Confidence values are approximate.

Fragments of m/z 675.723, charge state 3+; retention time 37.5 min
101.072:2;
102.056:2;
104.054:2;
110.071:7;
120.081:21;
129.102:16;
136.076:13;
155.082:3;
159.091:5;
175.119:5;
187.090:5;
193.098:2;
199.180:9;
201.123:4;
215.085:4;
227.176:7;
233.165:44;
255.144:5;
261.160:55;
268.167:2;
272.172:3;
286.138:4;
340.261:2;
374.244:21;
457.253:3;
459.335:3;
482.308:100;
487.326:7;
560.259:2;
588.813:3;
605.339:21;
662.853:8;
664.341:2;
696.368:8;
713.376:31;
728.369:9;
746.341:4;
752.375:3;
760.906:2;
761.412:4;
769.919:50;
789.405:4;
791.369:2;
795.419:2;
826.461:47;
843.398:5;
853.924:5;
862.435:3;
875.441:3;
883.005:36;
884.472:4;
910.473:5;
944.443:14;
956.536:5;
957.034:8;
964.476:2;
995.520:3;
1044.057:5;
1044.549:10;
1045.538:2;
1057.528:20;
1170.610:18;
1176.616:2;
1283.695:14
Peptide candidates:
1. LFIILTDGSIARQDPLPR (confidence 0.99)
Modified residues: none | Calculated monoisotopic mass: 2024.1419 Da | Matched intensity: 69% | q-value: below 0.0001 | Source protein: TPR repeat-containing protein (Amuc_1776, B2UMN8) | Protein positions: 40-57 | Order taken from the database: G8-D14, P15-L16
Fragment annotation:
y1 175.119
y2 272.172
y4 482.308
y11(2+) 605.339
y12(2+) 662.853
y13(2+) 713.376
y14(2+) 769.919
y15(2+) 826.461
y16(2+) 883.005
y17(2+) 956.536
b2 261.160
b3 374.244
b4 487.326
y2-NH3 255.144
y14-H2O(2+) 760.906
y14-NH3(2+) 761.412
a2 233.165
a4 459.335
internal II-CO 199.180
internal SI 201.123
internal II 227.176
internal IIL 340.261
immonium Q 101.072
immonium F 120.081
y17(2+) isotope 957.034

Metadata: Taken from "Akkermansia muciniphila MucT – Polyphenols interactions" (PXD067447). Taxon: Akkermansia muciniphila ATCC BAA-835. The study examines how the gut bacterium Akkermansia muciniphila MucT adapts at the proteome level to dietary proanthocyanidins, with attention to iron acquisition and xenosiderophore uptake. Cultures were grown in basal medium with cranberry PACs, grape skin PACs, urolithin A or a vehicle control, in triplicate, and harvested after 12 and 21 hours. Sample conditions: strain: MucT (ATCC BAA-835); material: cells; medium: basal medium; treatment: vehicle control; time: 21 h. Peptides were produced with trypsin as the protease. Fragmentation by HCD; spectra measured on Orbitrap Exploris 480.